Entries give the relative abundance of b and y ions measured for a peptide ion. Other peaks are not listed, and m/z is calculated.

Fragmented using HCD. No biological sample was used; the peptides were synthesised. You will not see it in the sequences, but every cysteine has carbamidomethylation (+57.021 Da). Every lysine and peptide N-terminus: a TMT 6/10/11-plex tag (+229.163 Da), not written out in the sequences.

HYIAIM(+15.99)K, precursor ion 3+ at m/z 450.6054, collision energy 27
[184.118] 2 b1^2
[262.159] 19 y2^2
[265.650] 20 b2^2
[318.701] 35 y3^2
[322.192] 49 b3^2
[354.220] 9 y4^2
[357.710] 88 b4^2
[367.229] 31 b1
[376.276] 47 y1
[410.762] 1 y5^2
[414.252] 6 b5^2
[487.770] 3 b6^2
[523.311] 100 y2
[530.292] 68 b2
[636.395] 28 y3
[643.377] 31 b3
[707.432] 24 y4
[714.414] 61 b4
[827.498] 5 b5

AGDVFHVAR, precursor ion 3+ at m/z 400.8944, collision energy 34
[120.081] 56 Imm-F
[175.119] 24 y1
[241.645] 39 y4^2
[246.156] 19 y2
[301.207] 3 b1
[315.180] 5 y5^2
[345.224] 45 y3
[358.229] 6 b2
[364.714] 1 y6^2
[428.729] 2 b6^2
[473.256] 100 b3
[482.283] 33 y4
[572.324] 24 b4
[629.352] 7 y5
[719.393] 9 b5

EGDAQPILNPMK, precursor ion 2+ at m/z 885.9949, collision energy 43
[359.213] 20 b1
[376.276] 42 y1
[416.234] 9 b2
[507.316] 8 y2
[531.261] 100 b3
[602.298] 32 b4
[604.369] 61 y3
[718.412] 14 y4
[730.357] 59 b5
[827.410] 10 b6
[831.496] 6 y5
[940.494] 9 b7
[944.580] 1 y6
[1041.633] 6 y7
[1053.578] 4 b8
[1167.621] 3 b9

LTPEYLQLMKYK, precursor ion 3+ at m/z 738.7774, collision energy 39
[343.254] 100 b1
[376.276] 49 y1
[444.302] 88 b2
[448.802] 12 y3^2
[514.322] 19 y4^2
[539.339] 46 y2
[541.355] 2 b3
[570.864] 17 y5^2
[634.894] 17 y6^2
[670.397] 38 b4
[691.436] 12 y7^2
[772.967] 12 y8^2
[833.461] 32 b5
[837.489] 6 y9^2
[838.497] 13 b10^2
[886.015] 45 y10^2
[896.597] 16 y3
[920.028] 4 b11^2
[936.539] 15 y11^2
[946.545] 14 b6
[1027.637] 16 y4
[1074.603] 10 b7
[1140.722] 14 y5
[1187.687] 5 b8
[1268.780] 6 y6
[1381.864] 3 y7

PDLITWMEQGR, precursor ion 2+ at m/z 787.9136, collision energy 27
[175.119] 10 y1
[232.140] 4 y2
[360.199] 38 y3
[442.250] 100 b2
[489.242] 5 y4
[555.334] 20 b3
[620.282] 8 y5
[668.418] 27 b4
[769.466] 14 b5
[806.361] 10 y6
[907.409] 18 y7
[955.545] 12 b6
[1020.493] 15 y8
[1086.586] 9 b7
[1133.577] 49 y9
[1215.628] 21 b8
[1343.687] 5 b9

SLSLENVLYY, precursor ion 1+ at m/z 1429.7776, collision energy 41
[317.202] 64 b1
[345.145] 1 y2
[430.286] 50 b2
[517.318] 100 b3
[630.402] 34 b4
[759.445] 70 b5
[873.488] 64 b6
[972.556] 6 b7

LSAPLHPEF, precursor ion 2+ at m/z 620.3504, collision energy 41
[166.086] 5 y1
[295.129] 4 y2
[343.254] 19 b1
[392.182] 15 y3
[424.763] 2 b6^2
[430.286] 39 b2
[501.323] 100 b3
[598.376] 41 b4
[711.460] 74 b5
[848.519] 5 b6

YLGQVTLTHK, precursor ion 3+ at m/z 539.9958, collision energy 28
[257.171] 66 y2^2
[307.695] 53 y3^2
[364.237] 26 y4^2
[376.276] 63 y1
[393.234] 2 b1
[414.761] 28 y5^2
[464.295] 5 y6^2
[506.318] 9 b2
[513.335] 100 y2
[528.324] 7 y7^2
[556.835] 4 y8^2
[563.339] 9 b3
[613.377] 11 y9^2
[614.382] 83 y3
[621.856] 9 b9^2
[691.398] 58 b4
[727.466] 25 y4
[790.466] 31 b5
[828.514] 18 y5
[891.514] 32 b6
[927.582] 3 y6
[1004.598] 17 b7
[1105.646] 16 b8

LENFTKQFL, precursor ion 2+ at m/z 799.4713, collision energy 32
[132.102] 1 y1
[279.170] 2 y2
[343.254] 43 b1
[407.229] 2 y3
[472.297] 44 b2
[586.340] 20 b3
[596.361] 48 b6^2
[660.390] 100 b7^2
[733.408] 22 b4
[733.924] 90 b8^2
[764.487] 16 y4
[834.456] 13 b5
[865.534] 18 y5
[1012.603] 11 y6
[1126.646] 21 y7
[1191.714] 2 b6
[1255.688] 22 y8

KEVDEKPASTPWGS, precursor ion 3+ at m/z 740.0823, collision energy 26
[106.050] 2 y1
[163.071] 7 y2
[294.218] 3 b1^2
[349.151] 10 y3
[358.739] 11 b2^2
[408.273] 10 b3^2
[446.203] 100 y4
[465.787] 61 b4^2
[530.308] 12 b5^2
[547.251] 9 y5
[587.428] 1 b1
[634.283] 1 y6
[708.937] 62 b6^2
[757.463] 2 b7^2
[792.982] 12 b8^2
[802.373] 13 y8
[836.498] 18 b9^2
[887.022] 68 b10^2
[930.566] 3 b4
[1028.588] 4 b12^2
[1057.099] 1 b13^2
[1059.609] 1 b5
[1159.631] 2 y9
[1288.673] 3 y10

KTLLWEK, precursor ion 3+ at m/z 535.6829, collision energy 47
[294.218] 37 b1^2
[344.742] 100 b2^2
[376.276] 80 y1
[401.284] 85 b3^2
[457.826] 31 b4^2
[505.318] 52 y2
[550.865] 5 b5^2
[587.428] 21 b1
[688.476] 18 b2
[691.398] 35 y3
[801.560] 15 b3
[804.482] 15 y4
[914.644] 9 b4
[917.566] 5 y5
[1018.613] 5 y6